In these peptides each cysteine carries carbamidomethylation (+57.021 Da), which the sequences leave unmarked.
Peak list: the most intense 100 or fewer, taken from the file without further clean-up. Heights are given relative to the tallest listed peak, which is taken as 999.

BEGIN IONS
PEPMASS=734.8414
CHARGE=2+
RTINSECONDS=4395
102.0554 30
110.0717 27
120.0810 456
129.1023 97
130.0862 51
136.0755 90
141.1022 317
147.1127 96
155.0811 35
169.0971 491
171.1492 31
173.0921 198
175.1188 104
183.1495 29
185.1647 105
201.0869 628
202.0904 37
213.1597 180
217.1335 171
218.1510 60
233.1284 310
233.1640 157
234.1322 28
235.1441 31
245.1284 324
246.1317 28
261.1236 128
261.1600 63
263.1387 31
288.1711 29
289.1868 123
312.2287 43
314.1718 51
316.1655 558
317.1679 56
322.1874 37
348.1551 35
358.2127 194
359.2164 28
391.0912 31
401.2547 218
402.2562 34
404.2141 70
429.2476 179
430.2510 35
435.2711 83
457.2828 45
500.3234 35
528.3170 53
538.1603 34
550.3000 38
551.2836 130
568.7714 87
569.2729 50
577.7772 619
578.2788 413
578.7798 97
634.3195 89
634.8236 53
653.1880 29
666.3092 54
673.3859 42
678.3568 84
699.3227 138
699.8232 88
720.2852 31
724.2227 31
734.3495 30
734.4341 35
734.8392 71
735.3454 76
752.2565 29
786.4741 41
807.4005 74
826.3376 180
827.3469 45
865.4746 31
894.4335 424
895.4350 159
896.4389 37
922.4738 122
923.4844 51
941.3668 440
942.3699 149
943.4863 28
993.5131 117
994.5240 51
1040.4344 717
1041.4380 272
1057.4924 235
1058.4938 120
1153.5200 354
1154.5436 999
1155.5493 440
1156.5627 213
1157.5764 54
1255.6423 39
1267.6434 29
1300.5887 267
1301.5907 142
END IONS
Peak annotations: 147.1127 is y1 +K; 218.1510 is y2 +A; 289.1868 is y3 +A; 404.2141 is y4 +D; 551.2836 is y5 +F; 666.3092 is y6 +D; 826.3376 is y7 +C; 941.3668 is y8 +D; 1040.4344 is y9 +V; 1153.5200 is y10 +I; 1300.5887 is y11 +F; 699.3227 is y12(2+) +P; 169.0971 is b2 +AP; 316.1655 is b3 +F; 429.2476 is b4 +I; 528.3170 is b5 +V; 129.1023 is y1-H2O; 130.0862 is y1-NH3; 141.1022 is a2; 288.1711 is a3; 401.2547 is a4; 500.3234 is a5; 734.8392 is parent(2+); 358.2127 is PFI internal; 391.0912 is DCD internal; 457.2828 is PFIV internal; 538.1603 is DCDF internal; 120.0810 is imm. F; 317.1679 is b3 isotope; 359.2164 is PFI internal isotope; 402.2562 is a4 isotope; 430.2510 is b4 isotope; 699.8232 is y12(2+) isotope; 735.3454 is parent(2+) isotope; 827.3469 is y7 isotope; 942.3699 is y8 isotope; 1041.4380 is y9 isotope; 1301.5907 is y11 isotope
Call: APFIVDCDFDAAK
Posterior probability: 0.99
Not ruled out: nothing close
Modifications: only the fixed ones; Elemental formula: C66H97N15O21S; Theoretical neutral mass: 1467.6704 Da; Mass error: -1.5 ppm; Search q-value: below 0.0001; Neutral mass: 1467.668 Da; Order taken from the database: none

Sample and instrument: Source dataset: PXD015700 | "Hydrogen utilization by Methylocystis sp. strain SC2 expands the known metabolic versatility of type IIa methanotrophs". The analysed material came from Methylocystis hydrogenophila. Recorded for this sample: strain: SC2; material: cells. Protein digestion was performed with trypsin. Mass spectrometer: Q Exactive.